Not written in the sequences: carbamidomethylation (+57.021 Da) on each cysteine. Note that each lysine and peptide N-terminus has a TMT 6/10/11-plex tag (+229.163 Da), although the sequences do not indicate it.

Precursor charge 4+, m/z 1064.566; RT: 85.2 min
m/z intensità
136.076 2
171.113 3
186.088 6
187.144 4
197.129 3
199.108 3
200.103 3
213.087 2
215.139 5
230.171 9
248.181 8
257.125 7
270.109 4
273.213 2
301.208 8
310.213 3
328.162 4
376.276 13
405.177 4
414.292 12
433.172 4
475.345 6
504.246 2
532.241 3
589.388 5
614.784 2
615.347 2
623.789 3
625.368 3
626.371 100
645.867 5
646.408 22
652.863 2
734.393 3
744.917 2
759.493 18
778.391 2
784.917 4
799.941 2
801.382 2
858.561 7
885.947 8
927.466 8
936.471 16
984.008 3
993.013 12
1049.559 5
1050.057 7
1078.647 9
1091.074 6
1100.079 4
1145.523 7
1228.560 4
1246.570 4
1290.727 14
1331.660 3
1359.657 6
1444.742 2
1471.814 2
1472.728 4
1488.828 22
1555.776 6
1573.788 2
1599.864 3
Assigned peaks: 376.276 is y1, 475.345 is y2, 589.388 is y3, 646.408 is y4, 759.493 is y5, 858.561 is y6, 1078.647 is y8, 1290.727 is y10, 645.867 is y10++, 1488.828 is y12, 744.917 is y12++, 301.208 is b1, 414.292 is b2, 626.371 is b4, 652.863 is b10++, 734.393 is b11++, 784.917 is b12++, 885.947 is b14++, 936.471 is b15++, 993.013 is b16++, 1049.559 is b17++, 1100.079 is b18++, 1471.814 is y12-NH3, 1599.864 is y13-NH3, 799.941 is y13-H2O++, 927.466 is b15-H2O++, 984.008 is b16-H2O++, 1091.074 is b18-H2O++, 273.213 is a1, 171.113 is int. LG, 186.088 is int. GQ, 187.144 is int. TI-CO, 197.129 is int. TI-H2O, 199.108 is int. PT, 200.103 is int. QA, 213.087 is int. PD, 215.139 is int. TI, 257.125 is int. AGQ, 270.109 is int. PDG, 328.162 is int. QAQ, 433.172 is int. PDGY, 532.241 is int. PDGYV, 136.076 is immonium Y, 230.171 is whole tag, 1050.057 is b17++ isotope
Assignment: ALPDPRPEQAYTSDTIITLAGQAQPTPDGYVLGNVK [0.99]
PTMs: only the fixed ones
Formula: C184[13C]8H306N46[15N]2O60
Matched intensity: 85%
Taxon: Synechococcus elongatus
Order not shown by the fragments: P3-D4, P5-A10, S13-D14, L19-Q24, P25-T26, P27-D28, G29-Y30

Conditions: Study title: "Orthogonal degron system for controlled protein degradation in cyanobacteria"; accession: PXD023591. The sample comes from Synechococcus elongatus PCC 7942 = FACHB-805. Conditions of this sample: strain: PCC 7942; method: TMT labelling, nanoLC-MS/MS Q Exactive HF-X, HCD DDA; mixed conditions: uninduced, 2 h induced, 4 h induced degron system (3 replicates each). enzyme=trypsin.